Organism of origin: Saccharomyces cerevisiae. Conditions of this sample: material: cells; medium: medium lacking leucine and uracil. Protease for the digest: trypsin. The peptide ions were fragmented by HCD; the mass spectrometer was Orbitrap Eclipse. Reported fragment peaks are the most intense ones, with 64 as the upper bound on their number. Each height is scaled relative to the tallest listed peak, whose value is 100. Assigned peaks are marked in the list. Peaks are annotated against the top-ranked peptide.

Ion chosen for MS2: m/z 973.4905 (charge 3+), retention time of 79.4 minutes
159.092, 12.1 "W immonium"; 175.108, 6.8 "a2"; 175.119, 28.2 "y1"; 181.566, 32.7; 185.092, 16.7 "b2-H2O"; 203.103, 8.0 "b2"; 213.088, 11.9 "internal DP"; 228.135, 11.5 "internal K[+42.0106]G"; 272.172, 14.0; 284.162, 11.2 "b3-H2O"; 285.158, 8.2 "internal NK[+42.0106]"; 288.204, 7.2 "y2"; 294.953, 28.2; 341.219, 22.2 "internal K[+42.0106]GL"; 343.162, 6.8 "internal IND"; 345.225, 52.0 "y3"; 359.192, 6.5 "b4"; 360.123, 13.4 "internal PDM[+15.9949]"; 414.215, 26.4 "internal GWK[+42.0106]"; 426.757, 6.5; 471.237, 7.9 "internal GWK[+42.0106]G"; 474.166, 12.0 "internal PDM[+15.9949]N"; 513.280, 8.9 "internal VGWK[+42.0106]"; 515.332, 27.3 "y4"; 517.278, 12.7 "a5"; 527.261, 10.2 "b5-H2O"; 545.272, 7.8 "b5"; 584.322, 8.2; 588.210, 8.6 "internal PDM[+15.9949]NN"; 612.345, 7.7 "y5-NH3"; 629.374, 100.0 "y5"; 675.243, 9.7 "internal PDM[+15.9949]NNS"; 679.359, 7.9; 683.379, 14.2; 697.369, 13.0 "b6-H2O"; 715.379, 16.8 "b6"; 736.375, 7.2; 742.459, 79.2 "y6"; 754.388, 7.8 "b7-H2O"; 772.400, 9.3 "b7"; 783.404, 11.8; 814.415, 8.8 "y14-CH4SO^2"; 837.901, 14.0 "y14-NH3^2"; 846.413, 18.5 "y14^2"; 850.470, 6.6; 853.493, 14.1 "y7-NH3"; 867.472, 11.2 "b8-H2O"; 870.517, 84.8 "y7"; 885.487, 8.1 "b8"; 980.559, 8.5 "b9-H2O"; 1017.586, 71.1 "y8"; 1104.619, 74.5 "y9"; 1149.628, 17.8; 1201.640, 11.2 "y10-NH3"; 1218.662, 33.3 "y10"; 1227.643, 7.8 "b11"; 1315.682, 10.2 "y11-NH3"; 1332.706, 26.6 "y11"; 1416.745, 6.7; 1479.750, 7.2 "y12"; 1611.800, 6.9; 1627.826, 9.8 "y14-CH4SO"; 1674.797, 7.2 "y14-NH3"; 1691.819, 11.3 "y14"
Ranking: {"TTVGWK[+42.0106]GLINDPDM[+15.9949]NNSFQINK[+42.0106]GLR": "probable"}
Monoisotopic mass: 2917.4392 Da
Precursor error: +3.6 ppm
Bond coverage: 19 of 24
Protein: Phospho-2-dehydro-3-deoxyheptonate aldolase, phenylalanine-inhibited (ARO3, P14843)
Taxon: Saccharomyces cerevisiae
Measured neutral mass: 2917.450 Da
Stretches of unproven order: V3-G4, I9-D11, P12-D13